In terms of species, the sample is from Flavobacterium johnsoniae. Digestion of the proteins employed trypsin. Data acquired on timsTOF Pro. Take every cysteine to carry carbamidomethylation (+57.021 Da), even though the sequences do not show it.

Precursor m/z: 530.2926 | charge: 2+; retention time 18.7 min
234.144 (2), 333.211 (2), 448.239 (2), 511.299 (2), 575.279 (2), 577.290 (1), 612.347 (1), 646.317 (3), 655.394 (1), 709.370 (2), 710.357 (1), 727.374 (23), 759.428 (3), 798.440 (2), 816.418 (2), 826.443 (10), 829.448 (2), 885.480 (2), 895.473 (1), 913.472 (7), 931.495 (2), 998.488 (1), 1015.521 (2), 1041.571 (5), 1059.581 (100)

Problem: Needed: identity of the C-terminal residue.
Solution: K, that is, lysine.

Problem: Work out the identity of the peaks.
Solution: y2 (234.144), y3 (333.211), y4 (448.239), y7 (759.428), b5 (511.299), b6 (612.347), b7 (727.374), b8 (826.443), b9 (913.472), b7-H2O (709.370), b7-NH3 (710.357), b9-H2O (895.473), a9 (885.480), p (1059.581)

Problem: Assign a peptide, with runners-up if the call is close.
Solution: GSRPLTDVSK (99%)

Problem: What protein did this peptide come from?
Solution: TonB-linked outer membrane protein, SusC/RagA family (SAMN05444388_102376, A0A1M5J463), residues 130 to 139; it is shared, with other genes numbering 1.

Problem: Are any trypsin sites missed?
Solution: No missed sites.